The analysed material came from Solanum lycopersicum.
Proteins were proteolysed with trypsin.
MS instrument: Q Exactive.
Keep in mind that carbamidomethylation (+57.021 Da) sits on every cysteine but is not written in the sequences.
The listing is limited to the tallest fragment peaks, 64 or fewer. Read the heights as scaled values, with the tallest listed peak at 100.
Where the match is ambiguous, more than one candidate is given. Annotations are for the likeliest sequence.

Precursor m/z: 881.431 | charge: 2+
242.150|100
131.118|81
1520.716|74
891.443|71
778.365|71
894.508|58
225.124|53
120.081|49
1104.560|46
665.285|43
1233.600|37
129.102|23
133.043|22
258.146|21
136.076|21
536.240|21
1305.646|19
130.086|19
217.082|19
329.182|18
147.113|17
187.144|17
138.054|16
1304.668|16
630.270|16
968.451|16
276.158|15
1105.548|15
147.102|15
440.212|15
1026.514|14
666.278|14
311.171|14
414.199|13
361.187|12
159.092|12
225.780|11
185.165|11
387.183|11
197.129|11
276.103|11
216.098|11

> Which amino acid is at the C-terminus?
Lysine, K.

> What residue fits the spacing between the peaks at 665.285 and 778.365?
Gap of 113.080 observed, consistent with residue mass 113.084 for leucine or isoleucine (L/I).

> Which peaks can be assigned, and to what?
147.113 y1+ +K | 276.158 y2+ +E | 536.240 y4+ +ME | 665.285 y5+ +E | 778.365 y6+ +L | 891.443 y7+ +L | 1104.560 y9+ +NV | 1233.600 y10+ +E | 1520.716 y13+ +SEA | 242.150 b2+ +LQ | 329.182 b3+ +S | 129.102 y1-H2O+ | 130.086 y1-NH3+ | 258.146 y2-H2O+ | 225.124 b2-NH3+ | 311.171 b3-H2O+ | 440.212 b4-H2O+ | 216.098 int QS | 217.082 int SE | 414.199 int AENV

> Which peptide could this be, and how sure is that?
LQSEAENVLLEMEEK - 99%

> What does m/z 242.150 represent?
m/z 242.150 is identified as b2+, representing the first 2 residues (LQ), charge 1+.

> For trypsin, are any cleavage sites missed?
Zero.

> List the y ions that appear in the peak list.
y1, y2, y4, y5, y6, y7, y9, y10 and y13.

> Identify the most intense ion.
mz=242.150; ion=b2+; description=the first 2 residues (LQ), charge 1+